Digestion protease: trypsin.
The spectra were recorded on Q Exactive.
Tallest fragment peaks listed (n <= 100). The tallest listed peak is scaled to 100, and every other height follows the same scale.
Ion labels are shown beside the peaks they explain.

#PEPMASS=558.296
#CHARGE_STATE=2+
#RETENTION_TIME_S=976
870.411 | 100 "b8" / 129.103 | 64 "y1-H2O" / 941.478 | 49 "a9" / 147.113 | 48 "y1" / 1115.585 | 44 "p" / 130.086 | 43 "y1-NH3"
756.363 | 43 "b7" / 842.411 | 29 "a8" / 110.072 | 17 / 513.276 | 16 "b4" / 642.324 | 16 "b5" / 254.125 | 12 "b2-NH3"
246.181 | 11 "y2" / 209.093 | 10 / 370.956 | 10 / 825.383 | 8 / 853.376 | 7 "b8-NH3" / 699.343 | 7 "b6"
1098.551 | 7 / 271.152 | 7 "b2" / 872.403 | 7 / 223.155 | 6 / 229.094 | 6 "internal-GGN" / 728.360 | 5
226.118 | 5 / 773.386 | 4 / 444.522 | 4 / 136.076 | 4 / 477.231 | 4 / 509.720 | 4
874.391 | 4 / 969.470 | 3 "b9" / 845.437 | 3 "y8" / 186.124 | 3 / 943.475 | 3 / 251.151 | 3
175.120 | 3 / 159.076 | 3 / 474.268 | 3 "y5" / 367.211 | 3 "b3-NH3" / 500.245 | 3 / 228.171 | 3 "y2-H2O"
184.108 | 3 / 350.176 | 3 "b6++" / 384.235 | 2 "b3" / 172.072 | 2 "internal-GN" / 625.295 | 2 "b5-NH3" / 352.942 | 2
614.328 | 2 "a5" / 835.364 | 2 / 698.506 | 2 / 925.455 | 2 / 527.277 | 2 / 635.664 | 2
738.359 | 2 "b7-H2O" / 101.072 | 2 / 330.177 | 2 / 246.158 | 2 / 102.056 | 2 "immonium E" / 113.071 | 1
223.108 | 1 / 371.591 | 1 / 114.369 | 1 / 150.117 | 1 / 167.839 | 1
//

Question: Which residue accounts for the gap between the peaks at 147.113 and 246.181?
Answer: Peak-to-peak difference 99.068; matches valine (V), residue mass 99.068.

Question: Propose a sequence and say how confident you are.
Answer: {"NRLEEGGNVK": 0.99}